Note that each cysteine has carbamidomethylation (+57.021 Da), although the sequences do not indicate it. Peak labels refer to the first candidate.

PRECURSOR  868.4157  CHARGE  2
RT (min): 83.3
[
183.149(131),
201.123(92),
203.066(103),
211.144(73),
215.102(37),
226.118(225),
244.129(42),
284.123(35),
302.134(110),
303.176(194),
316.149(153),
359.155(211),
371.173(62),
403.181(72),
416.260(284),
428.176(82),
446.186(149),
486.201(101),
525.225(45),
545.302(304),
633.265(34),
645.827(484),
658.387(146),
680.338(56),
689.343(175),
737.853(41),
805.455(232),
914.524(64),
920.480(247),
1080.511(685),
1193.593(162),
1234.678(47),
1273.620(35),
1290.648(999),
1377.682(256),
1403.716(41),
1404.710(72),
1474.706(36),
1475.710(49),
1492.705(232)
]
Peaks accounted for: y2 303.176; y3 416.260; y4 545.302; y5 658.387; y6 805.455; y7 920.480; y8 1080.511; y9 1193.593; y10 1290.648; y10^2+ 645.827; y11 1377.682; y11^2+ 689.343; y12 1492.705; b2 244.129; b3 359.155; b4 446.186; y10-NH3 1273.620; y11-H2O^2+ 680.338; y12-H2O 1474.706; y12-H2O^2+ 737.853; b2-H2O 226.118; b4-H2O 428.176; b5-H2O 525.225; int PI-CO 183.149; int DS 203.066; int PI 211.144; int VD 215.102; int VDS-H2O 284.123; int VDS 302.134; int PIC 371.173; int PICD 486.201; int PICDF 633.265; y12-H2O M+1 1475.710
Assignment: [Carbamyl]-TVDSPICDFLELQR (confidence 99%)
Mods: carbamylation on the N-terminus; Molecular formula: C74H118N20O26S; Theoretical neutral mass: 1734.8247 Da; Error: -4.5 ppm; Matched intensity: 92%; Order not shown by the fragments: T1-V2, Q13-R14

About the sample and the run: The sample comes from Homo sapiens. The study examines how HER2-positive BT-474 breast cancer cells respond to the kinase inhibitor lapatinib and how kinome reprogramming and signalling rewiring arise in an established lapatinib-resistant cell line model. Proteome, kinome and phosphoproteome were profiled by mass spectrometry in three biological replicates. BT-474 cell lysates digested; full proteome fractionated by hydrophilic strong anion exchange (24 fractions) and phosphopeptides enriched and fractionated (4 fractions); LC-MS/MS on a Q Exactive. The sample: strain: BT-474; material: cultured breast cancer cells; extract: full proteome, hydrophilic strong anion exchange fractionation; fraction: 14. The spectra were recorded with HCD fragmentation.